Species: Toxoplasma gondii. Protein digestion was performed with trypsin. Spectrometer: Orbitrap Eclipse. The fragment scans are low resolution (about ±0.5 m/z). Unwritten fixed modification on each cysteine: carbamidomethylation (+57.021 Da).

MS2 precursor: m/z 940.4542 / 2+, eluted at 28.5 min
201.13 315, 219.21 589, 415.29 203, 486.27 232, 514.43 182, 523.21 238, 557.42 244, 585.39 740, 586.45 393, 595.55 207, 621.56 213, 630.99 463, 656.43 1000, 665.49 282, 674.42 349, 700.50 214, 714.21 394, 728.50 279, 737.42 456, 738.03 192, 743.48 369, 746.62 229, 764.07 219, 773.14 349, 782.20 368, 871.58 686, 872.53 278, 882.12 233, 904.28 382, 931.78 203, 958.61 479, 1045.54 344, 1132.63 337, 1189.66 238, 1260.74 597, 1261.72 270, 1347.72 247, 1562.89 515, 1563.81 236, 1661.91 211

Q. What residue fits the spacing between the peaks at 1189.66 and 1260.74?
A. The separation is 71.08, consistent with alanine (A) at residue mass 71.04.

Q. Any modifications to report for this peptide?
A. No, there is none to report.

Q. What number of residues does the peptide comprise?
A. Peptide length = 20 residues.

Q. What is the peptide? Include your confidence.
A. REEAVASQSSSGASSGAVTV
ID confidence: high
Runners-up: none in contention

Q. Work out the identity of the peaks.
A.
219.21 y2+
415.29 b3+
486.27 b4+
585.39 b5+
656.43 b6+
743.48 b7+
871.58 b8+
958.61 b9+
1045.54 b10+
1132.63 b11+
1189.66 b12+
595.55 b12++
1260.74 b13+
630.99 b13++
1347.72 b14+
746.62 b16++
1562.89 b17+
782.20 b17++
1661.91 b18+
882.12 b19++
514.43 b10-H2O++
665.49 b14-H2O++
557.42 a5+
674.42 b14++ or y8-NH3+
931.78 precursor-H2O++
872.53 b8+ isotope
1261.72 b13+ isotope
1563.81 b17+ isotope

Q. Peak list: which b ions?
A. b3, b4, b5, b6, b7, b8, b9, b10, b11, b12, b13, b14, b16, b17, b18 and b19.

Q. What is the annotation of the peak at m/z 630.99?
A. The peak at m/z 630.99 is assigned to b13++, which represents the first 13 residues (REEAVASQSSSGA), charge 2+.